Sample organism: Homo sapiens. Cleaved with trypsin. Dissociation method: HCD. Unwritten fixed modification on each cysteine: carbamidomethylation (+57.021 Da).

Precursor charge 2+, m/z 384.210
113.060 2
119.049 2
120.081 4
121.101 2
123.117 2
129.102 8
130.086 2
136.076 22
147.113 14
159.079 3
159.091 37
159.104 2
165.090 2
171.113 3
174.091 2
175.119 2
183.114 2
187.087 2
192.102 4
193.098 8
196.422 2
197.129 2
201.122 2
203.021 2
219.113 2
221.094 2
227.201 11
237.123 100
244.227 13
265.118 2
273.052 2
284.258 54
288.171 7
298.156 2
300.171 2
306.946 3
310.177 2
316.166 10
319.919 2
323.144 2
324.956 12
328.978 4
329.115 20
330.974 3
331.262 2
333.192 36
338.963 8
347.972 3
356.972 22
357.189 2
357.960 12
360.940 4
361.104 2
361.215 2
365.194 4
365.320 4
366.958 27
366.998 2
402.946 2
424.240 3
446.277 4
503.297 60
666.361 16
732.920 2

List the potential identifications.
{"TYGLWK": "probable"}

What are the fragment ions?
147.113 y1 +K
333.192 y2 +W
446.277 y3 +L
503.297 y4 +G
666.361 y5 +Y
265.118 b2 +TY
129.102 y1-H2O
130.086 y1-NH3
316.166 y2-NH3
237.123 a2
171.113 int GL
193.098 int YG-CO
221.094 int YG
300.171 int LW
136.076 imm. Y
159.091 imm. W